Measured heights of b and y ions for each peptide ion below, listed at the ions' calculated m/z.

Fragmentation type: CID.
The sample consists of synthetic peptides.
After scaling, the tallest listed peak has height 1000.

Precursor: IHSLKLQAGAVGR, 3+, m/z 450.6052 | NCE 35
166.108 | 43 <y3++>
175.119 | 12 <y1>
201.627 | 6 <y4++>
226.137 | 1 <b4++>
230.137 | 2 <y5++>
232.140 | 10 <y2>
251.150 | 292 <b2>
265.656 | 2 <y6++>
290.184 | 2 <b5++>
329.685 | 14 <y7++>
331.209 | 18 <y3>
338.182 | 31 <b3>
386.227 | 7 <y8++>
402.246 | 27 <y4>
410.756 | 11 <b7++>
446.274 | 24 <b8++>
459.267 | 53 <y5>
474.785 | 8 <b9++>
506.817 | 47 <y10++>
510.303 | 3 <b10++>
530.305 | 68 <y6>
550.333 | 1000 <y11++>
579.361 | 10 <b5>
588.348 | 6 <b12++>
618.862 | 30 <y12++>
658.363 | 38 <y7>
692.445 | 7 <b6>
771.447 | 35 <y8>
820.504 | 2 <b7>
891.541 | 1 <b8>
899.542 | 4 <y9>

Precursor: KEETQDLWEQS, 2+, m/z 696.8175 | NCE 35
234.108 | 105 <y2>
258.145 | 60 <b2>
363.151 | 149 <y3>
366.164 | 2 <b6++>
387.187 | 58 <b3>
422.706 | 8 <b7++>
488.235 | 51 <b4>
515.746 | 55 <b8++>
549.230 | 464 <y4>
580.267 | 198 <b9++>
616.294 | 225 <b5>
644.296 | 847 <b10++>
662.314 | 122 <y5>
731.321 | 164 <b6>
777.341 | 111 <y6>
844.405 | 919 <b7>
905.400 | 60 <y7>
1006.448 | 83 <y8>
1030.484 | 1000 <b8>
1135.490 | 30 <y9>
1159.527 | 577 <b9>
1264.533 | 38 <y10>
1287.585 | 3 <b10>

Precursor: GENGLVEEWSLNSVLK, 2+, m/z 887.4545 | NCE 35
260.197 | 63 <y2>
301.114 | 14 <b3>
358.136 | 16 <b4>
359.265 | 68 <y3>
446.297 | 119 <y4>
471.220 | 78 <b5>
538.293 | 9 <y9++>
560.340 | 288 <y5>
570.288 | 129 <b6>
652.348 | 8 <y11++>
673.424 | 230 <y6>
699.331 | 92 <b7>
708.890 | 11 <y12++>
737.401 | 12 <y13++>
760.456 | 688 <y7>
794.422 | 155 <y14++>
828.373 | 232 <b8>
858.944 | 7 <y15++>
946.536 | 510 <y8>
1014.453 | 231 <b9>
1075.578 | 419 <y9>
1101.485 | 123 <b10>
1204.621 | 1000 <y10>
1214.569 | 118 <b11>
1303.689 | 603 <y11>
1328.612 | 65 <b12>
1415.644 | 94 <b13>
1416.773 | 105 <y12>
1473.795 | 53 <y13>
1514.712 | 143 <b14>
1587.838 | 8 <y14>
1627.796 | 109 <b15>